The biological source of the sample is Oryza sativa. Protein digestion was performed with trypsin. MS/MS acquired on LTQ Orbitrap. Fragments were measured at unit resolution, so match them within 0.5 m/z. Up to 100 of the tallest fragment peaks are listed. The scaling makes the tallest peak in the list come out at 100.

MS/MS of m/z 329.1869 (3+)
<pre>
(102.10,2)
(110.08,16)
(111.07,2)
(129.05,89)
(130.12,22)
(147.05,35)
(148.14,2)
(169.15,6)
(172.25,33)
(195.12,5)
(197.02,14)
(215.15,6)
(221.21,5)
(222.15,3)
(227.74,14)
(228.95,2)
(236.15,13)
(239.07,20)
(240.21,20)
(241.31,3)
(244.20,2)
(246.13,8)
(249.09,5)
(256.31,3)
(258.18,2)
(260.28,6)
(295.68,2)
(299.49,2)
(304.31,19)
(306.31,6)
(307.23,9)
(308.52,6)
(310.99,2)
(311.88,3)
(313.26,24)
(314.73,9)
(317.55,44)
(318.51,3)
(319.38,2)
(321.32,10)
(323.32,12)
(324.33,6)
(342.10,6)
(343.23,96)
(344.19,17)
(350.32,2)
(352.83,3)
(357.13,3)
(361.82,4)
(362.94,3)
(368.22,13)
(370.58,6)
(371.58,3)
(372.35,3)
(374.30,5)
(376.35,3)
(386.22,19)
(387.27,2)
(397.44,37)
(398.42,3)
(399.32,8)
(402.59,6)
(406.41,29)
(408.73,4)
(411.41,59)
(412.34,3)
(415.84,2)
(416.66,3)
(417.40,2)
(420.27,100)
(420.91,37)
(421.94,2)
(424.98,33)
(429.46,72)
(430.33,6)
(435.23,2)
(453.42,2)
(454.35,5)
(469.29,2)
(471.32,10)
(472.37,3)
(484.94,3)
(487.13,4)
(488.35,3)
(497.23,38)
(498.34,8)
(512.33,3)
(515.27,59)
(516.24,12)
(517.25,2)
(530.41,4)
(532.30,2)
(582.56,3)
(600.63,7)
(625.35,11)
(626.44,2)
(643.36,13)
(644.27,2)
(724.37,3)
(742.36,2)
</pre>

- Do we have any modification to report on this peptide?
  No reportable modification.

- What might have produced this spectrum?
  {"HTFEKPVK": "99%"}

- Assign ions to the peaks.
    147.05 y1
  246.13 y2
  343.23 y3
  172.25 y3 2+
  471.32 y4
  236.15 y4 2+
  424.98 y7 2+
  239.07 b2
  386.22 b3
  515.27 b4
  643.36 b5
  420.27 b7 2+
  129.05 y1-H2O
  368.22 b3-H2O
  497.23 b4-H2O
  625.35 b5-H2O
  313.26 b5-H2O 2+
  411.41 b7-H2O 2+
  323.32 p-H2O 3+
  110.08 immonium H
  387.27 b3 isotope
  472.37 y4 isotope
  498.34 b4-H2O isotope
  516.24 b4 isotope
  626.44 b5-H2O isotope
  644.27 b5 isotope

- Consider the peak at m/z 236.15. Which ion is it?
  Ion y4 2+ is the peak at m/z 236.15: the last 4 residues (KPVK), charge 2+.

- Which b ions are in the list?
  b2, b3, b4, b5 and b7.